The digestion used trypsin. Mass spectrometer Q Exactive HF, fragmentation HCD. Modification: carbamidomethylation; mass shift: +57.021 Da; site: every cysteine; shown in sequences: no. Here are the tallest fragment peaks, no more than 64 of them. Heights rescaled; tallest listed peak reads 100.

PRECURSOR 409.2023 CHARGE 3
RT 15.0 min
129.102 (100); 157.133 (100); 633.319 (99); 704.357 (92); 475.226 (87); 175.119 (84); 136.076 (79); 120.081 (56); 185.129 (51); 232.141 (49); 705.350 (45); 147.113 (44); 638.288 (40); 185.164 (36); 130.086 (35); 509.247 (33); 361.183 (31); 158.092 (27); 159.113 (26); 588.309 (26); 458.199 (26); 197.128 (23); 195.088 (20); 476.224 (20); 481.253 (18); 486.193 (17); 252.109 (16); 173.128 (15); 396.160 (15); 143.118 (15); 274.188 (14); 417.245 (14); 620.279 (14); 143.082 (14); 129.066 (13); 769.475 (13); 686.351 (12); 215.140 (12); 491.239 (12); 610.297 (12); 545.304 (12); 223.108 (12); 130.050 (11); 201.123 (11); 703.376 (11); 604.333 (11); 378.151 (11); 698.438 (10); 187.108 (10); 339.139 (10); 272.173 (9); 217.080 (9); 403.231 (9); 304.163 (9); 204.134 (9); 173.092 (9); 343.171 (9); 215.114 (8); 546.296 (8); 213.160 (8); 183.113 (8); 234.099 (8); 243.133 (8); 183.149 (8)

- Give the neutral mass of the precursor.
  With 1.00728 as the proton mass, (m/z − 1.00728) × 3 = 1224.585 Da.

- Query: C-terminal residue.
  That is arginine (R).

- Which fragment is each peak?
  175.119 [y1 +R], 232.141 [y2 +G], 361.183 [y3 +E], 475.226 [y4 +N], 588.309 [y5 +I], 252.109 [b3 +GGH], 339.139 [b4 +S], 396.160 [b5 +G], 509.247 [b6 +L], 638.288 [b7 +E], 158.092 [y1-NH3], 215.114 [y2-NH3], 343.171 [y3-H2O], 458.199 [y4-NH3], 234.099 [b3-H2O], 378.151 [b5-H2O], 491.239 [b6-H2O], 620.279 [b7-H2O], 481.253 [a6], 610.297 [a7]

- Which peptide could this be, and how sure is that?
  #1 GGHSGLEINEGR [very strong]

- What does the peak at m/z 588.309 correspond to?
  Ion: y5. m/z: 588.309. Corresponds to the last 5 residues (INEGR), charge 1+.

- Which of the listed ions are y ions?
  y1, y2, y3, y4 and y5.

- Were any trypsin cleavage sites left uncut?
  Zero missed sites.

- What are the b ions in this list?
  b3, b4, b5, b6 and b7.